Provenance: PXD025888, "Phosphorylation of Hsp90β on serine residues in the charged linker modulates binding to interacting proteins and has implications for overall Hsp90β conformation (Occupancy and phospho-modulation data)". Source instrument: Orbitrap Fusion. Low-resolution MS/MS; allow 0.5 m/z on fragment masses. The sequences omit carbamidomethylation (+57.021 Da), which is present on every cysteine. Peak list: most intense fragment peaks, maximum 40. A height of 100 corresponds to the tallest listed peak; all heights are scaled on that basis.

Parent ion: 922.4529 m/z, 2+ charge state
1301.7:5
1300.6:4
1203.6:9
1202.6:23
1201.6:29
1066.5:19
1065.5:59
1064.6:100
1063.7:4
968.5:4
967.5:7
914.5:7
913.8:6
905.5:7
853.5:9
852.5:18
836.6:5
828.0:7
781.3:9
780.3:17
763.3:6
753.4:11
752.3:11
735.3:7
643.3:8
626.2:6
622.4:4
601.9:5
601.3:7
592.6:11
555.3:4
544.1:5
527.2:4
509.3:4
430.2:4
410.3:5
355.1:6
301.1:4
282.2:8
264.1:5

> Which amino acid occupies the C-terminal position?
R = arginine.

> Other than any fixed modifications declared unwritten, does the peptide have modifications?
Yes, as follows: a heavy SILAC label on R16.

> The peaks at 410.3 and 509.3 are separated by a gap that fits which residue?
Taking the difference yields 99.0, in agreement with valine (V), residue mass 99.1.

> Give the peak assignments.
[(1064.6, "y9"), (1065.5, "y9 isotope"), (1201.6, "y10"), (1202.6, "y10 isotope"), (852.5, "y7"), (780.3, "b7"), (753.4, "y6"), (592.6, "y10-H2O^2"), (752.3, "a7"), (781.3, "b7 isotope"), (853.5, "y7 isotope"), (643.3, "b6"), (282.2, "y2"), (601.3, "y10^2"), (735.3, "y6-H2O"), (967.5, "y8"), (626.2, "b6-NH3"), (410.3, "y3"), (544.1, "b5"), (264.1, "y2-H2O"), (836.6, "y14^2"), (527.2, "b5-NH3"), (301.1, "b3"), (968.5, "y8 isotope"), (509.3, "y4"), (430.2, "b4"), (622.4, "y5"), (1300.6, "y11")]

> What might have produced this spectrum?
1. GDQENVHPDVMLVQPR(+10.01) [0.99]